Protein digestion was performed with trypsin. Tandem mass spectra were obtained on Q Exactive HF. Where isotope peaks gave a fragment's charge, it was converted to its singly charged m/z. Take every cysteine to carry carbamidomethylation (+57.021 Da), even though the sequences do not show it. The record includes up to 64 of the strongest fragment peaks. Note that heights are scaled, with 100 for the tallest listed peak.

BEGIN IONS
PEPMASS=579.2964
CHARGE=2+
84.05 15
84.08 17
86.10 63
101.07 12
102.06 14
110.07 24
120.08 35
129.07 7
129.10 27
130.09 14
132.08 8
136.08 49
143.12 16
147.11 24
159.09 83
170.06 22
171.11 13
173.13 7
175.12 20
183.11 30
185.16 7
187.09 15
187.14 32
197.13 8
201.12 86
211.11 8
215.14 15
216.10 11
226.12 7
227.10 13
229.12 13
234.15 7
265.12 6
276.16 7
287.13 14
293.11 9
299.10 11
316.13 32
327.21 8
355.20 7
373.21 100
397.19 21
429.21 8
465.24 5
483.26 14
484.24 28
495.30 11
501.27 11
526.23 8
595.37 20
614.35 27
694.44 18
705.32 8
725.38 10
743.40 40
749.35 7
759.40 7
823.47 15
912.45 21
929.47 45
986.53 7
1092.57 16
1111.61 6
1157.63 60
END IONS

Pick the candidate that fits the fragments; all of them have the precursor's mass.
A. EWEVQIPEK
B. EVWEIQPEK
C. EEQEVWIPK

B - EVWEIQPEK. b and y ion matches: 5 for A, 9 for B and 1 for C.

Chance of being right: 99%
Matched peaks: 373.21 -> y3, 201.12 -> a2, 159.09 -> imm W, 86.10 -> imm L/I, 929.47 -> y7, 743.40 -> y6, 316.13 -> int WE, 484.24 -> y4-NH3, 129.10 -> y1-H2O, 614.35 -> y5, 147.11 -> y1, 912.45 -> y7-NH3, 397.19 -> b3-H2O, 84.08 -> imm K-NH3, 84.05 -> imm E-H2O, 130.09 -> y1-NH3, 483.26 -> y4-H2O, 102.06 -> a1, 227.10 -> int PE, 229.12 -> b2, 101.07 -> imm Q, 501.27 -> y4, 725.38 -> y6-H2O, 526.23 -> b4-H2O, 429.21 -> int WEI, 211.11 -> b2-H2O, 276.16 -> y2, 226.12 -> int QP, 355.20 -> y3-H2O, 465.24 -> y7++